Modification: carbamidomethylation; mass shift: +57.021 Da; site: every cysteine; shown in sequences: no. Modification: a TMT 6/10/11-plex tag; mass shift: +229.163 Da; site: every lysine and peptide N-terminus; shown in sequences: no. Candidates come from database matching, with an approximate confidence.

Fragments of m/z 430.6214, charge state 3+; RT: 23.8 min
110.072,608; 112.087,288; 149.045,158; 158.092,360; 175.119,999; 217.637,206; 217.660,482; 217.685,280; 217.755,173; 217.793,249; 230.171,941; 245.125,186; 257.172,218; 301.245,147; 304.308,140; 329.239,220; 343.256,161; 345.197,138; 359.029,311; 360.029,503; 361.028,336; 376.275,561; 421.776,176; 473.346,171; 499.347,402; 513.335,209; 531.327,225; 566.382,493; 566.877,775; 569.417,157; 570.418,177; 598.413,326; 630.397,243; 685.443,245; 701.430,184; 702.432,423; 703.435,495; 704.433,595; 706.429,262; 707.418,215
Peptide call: LLLAHHK (0.50)
Precursor neutral mass: 1288.842 Da
Annotated peaks: 376.275 is y1, 513.335 is y2, 257.172 is y2++, 343.256 is b1, 569.417 is b3, 110.072 is immonium H, 230.171 is tag ion

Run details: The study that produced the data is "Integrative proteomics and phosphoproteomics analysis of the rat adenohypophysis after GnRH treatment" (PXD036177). This one is from Rattus norvegicus. Sample conditions: material: adenohypophysis; multiplexed conditions: negative control and GnRH (gonadorelin) treated. The digesting enzyme was trypsin. The fragmentation method was HCD, and the measurements were made on Q Exactive HF.